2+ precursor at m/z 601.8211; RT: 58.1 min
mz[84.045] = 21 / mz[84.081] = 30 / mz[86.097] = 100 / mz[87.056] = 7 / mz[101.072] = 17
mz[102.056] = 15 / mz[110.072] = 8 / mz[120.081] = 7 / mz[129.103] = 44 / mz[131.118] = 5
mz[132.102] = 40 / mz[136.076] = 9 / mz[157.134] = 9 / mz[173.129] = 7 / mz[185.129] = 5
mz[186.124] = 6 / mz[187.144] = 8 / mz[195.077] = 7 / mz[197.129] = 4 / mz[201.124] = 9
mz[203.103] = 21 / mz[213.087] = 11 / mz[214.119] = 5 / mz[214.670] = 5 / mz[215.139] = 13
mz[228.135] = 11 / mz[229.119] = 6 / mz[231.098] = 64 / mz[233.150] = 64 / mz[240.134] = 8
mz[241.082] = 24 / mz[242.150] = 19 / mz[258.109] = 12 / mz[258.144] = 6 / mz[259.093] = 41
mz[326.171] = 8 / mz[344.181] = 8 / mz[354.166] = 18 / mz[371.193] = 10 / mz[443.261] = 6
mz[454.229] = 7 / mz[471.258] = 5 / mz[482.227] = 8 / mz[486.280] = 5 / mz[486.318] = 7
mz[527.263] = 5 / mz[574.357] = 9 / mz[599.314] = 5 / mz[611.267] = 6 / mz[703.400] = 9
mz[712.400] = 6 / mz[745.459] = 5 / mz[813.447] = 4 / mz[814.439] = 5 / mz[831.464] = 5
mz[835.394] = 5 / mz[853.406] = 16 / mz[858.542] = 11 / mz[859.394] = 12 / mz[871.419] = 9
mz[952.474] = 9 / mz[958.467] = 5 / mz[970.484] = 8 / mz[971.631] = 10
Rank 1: EELQEKNVTL
Confidence: high
Formula: C51H87N13O20
Theoretical neutral mass: 1201.6190 Da
Precursor mass error: +7.2 ppm
Explained intensity: 73%
Backbone bonds with an ion: 7 of 9
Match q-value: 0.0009
Organism: Homo sapiens
Observed mass: 1201.628 Da
Peaks accounted for:
84.045 → imm(E-H2O)
84.081 → imm(K-NH3)
86.097 → imm(L/I)
87.056 → imm(N)
101.072 → imm(Q)
102.056 → a1
132.102 → y1
173.129 → int VT-CO
186.124 → int NV-CO
201.124 → int VT
214.119 → int NV
215.139 → y2-H2O
231.098 → a2
233.150 → y2
240.134 → int EK-H2O
241.082 → b2-H2O
242.150 → int LQ
258.109 → int QE
258.144 → int EK
259.093 → b2
344.181 → a3
354.166 → b3-H2O
371.193 → int ELQ
443.261 → int KNVT
471.258 → int EKNV
482.227 → b4-H2O
527.263 → b9-H2O++
574.357 → y5
611.267 → b5-H2O
703.400 → y6
813.447 → y7-H2O
814.439 → y7-NH3
831.464 → y7
853.406 → b7-H2O
871.419 → b7
952.474 → b8-H2O
970.484 → b8

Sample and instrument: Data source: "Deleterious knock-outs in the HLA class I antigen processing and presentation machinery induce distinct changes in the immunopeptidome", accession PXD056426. Material from Homo sapiens was analysed. Recorded for this sample: strain: HAP1; material: cultured cells; extract: HLA class I immunopeptides (W6/32 immunoprecipitation). The peptides went into the measurement without being digested by a protease. Instrument: Q Exactive HF, HCD.